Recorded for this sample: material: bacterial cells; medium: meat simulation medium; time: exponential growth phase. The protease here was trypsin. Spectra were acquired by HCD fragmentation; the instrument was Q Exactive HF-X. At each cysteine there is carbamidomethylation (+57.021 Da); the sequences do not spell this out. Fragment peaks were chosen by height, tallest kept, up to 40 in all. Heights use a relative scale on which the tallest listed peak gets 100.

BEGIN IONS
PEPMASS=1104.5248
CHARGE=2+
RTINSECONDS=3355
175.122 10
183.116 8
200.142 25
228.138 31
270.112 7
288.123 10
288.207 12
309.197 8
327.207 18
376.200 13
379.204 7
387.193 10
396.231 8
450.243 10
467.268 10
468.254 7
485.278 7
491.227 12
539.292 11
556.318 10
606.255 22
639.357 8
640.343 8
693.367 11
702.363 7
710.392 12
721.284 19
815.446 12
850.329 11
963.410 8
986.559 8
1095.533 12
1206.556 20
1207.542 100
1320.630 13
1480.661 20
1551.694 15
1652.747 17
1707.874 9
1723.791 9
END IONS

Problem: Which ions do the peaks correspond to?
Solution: y1+ (175.122); y3+ (376.200); y4+ (491.227); y5+ (606.255); y6+ (721.284); y7+ (850.329); y8+ (963.410); y10+ (1207.542); y11+ (1320.630); y12+ (1480.661); y13+ (1551.694); y14+ (1652.747); y15+ (1723.791); b2+ (228.138); b3+ (327.207); b5+ (485.278); b6+ (556.318); b3-H2O+ (309.197); b4-H2O+ (396.231); b5-H2O+ (467.268); b5-NH3+ (468.254); b6-NH3+ (539.292); b7-H2O+ (639.357); b7-NH3+ (640.343); b8-H2O+ (710.392); a2+ (200.142); p-H2O++ (1095.533)

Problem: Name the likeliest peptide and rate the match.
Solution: QVVSAATACIPFLEN[Deamidated]DDSNR
Certainty: 0.99

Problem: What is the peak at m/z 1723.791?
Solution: m/z 1723.791 is identified as y15+, representing the last 15 residues (ATACIPFLENDDSNR), charge 1+.

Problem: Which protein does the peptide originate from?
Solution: DNA-directed RNA polymerase subunit beta (rpoB, A0A1D2JV75, Brochothrix thermosphacta), residues 615 to 634.

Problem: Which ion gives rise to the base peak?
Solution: It is y10+ at m/z 1207.542: the last 10 residues (PFLENDDSNR), charge 1+.